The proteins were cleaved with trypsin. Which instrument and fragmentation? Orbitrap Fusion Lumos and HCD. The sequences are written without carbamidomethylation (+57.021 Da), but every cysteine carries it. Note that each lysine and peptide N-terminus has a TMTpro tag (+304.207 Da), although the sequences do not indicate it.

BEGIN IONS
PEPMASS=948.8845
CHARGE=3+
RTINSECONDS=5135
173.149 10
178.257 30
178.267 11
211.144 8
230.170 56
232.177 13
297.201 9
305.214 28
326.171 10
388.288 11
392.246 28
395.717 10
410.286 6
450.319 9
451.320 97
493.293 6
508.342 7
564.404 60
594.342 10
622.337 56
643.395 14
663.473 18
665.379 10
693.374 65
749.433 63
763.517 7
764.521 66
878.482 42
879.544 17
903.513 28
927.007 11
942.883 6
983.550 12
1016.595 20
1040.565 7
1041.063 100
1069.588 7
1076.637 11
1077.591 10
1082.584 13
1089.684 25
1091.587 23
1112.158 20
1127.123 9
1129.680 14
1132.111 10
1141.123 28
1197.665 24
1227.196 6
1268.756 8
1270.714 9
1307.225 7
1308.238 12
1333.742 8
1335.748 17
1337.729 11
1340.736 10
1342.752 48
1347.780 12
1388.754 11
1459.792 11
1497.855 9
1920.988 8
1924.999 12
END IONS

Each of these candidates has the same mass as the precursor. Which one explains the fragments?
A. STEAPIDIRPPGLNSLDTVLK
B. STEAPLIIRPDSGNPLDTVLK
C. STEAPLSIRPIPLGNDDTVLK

Result: B, STEAPLIIRPDSGNPLDTVLK. Matched ions (b and y): 19 for A, 27 for B and 18 for C.

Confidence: 0.99
Assigned peaks: internal-PL (211.144); whole tag (305.214); internal-PLD (326.171); b1 (392.246); y1 (451.320); b2 (493.293); y2 (564.404); a3 (594.342); b3 (622.337); b9++ (643.395); y3 (663.473); a4 (665.379); b4 (693.374); b11++ (749.433); y4 (764.521); b14++ (878.482); y5 (879.544); b6 (903.513); b15++ (927.007); prec-H2O+++ (942.883); b16++ (983.550); b7 (1016.595); b17++ (1041.063); y17++ (1076.637); b18-H2O++ (1082.584); y7 (1089.684); b18++ (1091.587); y18++ (1112.158); b8 (1129.680); b19-H2O++ (1132.111); b19++ (1141.123); b20++ (1197.665); y20++ (1227.196); b9-NH3 (1268.756); y10 (1347.780); b11 (1497.855)